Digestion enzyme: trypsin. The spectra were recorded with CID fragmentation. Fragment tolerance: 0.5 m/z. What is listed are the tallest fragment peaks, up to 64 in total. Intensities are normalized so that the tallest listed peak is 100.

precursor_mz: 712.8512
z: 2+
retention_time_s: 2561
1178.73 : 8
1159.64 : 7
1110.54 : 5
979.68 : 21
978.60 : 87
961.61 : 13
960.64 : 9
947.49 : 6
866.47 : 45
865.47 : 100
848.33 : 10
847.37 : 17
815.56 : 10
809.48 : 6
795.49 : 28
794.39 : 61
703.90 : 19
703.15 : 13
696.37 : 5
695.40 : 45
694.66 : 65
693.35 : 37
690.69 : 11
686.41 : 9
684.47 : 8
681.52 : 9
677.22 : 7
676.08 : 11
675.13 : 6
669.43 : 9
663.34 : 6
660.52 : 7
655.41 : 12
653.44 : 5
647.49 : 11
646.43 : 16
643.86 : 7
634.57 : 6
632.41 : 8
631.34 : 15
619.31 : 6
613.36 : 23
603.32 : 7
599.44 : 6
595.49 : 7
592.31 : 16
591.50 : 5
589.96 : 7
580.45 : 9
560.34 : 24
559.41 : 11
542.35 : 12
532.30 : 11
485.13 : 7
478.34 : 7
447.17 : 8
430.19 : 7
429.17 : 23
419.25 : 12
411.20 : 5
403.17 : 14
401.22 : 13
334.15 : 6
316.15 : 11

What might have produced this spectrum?
MDSILATTNTETK (confidence 99%)

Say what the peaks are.
* 478.34 = y4
* 592.31 = y5
* 693.35 = y6
* 794.39 = y7
* 865.47 = y8
* 978.60 = y9
* 1178.73 = y11
* 589.96 = y11++
* 334.15 = b3
* 447.17 = b4
* 560.34 = b5
* 631.34 = b6
* 947.49 = b9
* 316.15 = b3-H2O
* 429.17 = b4-H2O
* 542.35 = b5-H2O
* 613.36 = b6-H2O
* 1159.64 = b11-H2O
* 419.25 = a4
* 532.30 = a5
* 603.32 = a6
* 703.90 = parent-H2O++
* 632.41 = b6 M+1
* 795.49 = y7 M+1
* 866.47 = y8 M+1
* 979.68 = y9 M+1

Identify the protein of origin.
TraX protein (SAMN02745229_00449, A0A1M5SZR5, Butyrivibrio fibrisolvens), residues 1 to 13.

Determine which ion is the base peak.
The signal at m/z 865.47 corresponds to y8, namely the last 8 residues (ATTNTETK), charge 1+.

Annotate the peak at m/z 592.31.
At m/z 592.31: y5, corresponding to the last 5 residues (NTETK), charge 1+.